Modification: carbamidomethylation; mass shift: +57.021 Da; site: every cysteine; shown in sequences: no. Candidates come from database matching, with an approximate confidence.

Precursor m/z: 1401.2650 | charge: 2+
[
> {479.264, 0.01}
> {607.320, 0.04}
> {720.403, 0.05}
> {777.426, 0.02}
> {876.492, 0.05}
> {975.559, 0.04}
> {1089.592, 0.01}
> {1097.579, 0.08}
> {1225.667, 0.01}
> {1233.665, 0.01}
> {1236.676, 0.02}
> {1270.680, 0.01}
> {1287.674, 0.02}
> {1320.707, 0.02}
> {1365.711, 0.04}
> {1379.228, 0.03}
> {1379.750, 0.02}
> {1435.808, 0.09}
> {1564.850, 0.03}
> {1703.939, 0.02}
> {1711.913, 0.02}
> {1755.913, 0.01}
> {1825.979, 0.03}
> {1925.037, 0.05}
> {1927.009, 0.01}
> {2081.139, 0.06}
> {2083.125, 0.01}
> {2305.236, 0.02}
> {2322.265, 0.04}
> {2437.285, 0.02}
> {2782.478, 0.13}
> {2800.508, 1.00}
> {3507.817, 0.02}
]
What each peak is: 1097.579 y9; 1225.667 y10; 1435.808 y12; 1564.850 y13; 1711.913 y14; 1825.979 y15; 1925.037 y16; 2081.139 y18; 2322.265 y20; 2437.285 y21; 1287.674 y22^2+; 479.264 b4; 607.320 b5; 720.403 b6; 777.426 b7; 876.492 b8; 975.559 b9; 1089.592 b10; 1236.676 b11; 1365.711 b12; 1703.939 b15; 2800.508 prec
Ranked matches:
1) LLHDQIGVVNFEPLKPLFMLAYSR as its M+1 isotope (confidence 99%)
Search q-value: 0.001
Source protein: Coatomer subunit alpha (NEMVEDRAFT_v1g187173, A7S9A4)
Taxon: Nematostella vectensis
Residues the ladder does not order: P13-L14, P16-R24

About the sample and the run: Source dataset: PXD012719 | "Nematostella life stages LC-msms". Material from Nematostella vectensis was analysed. Proteins were proteolysed with trypsin. The experiment used Q Exactive as its mass spectrometer. These are deconvoluted peaks, so an ion of higher charge, the precursor included, can appear at its 1+ m/z.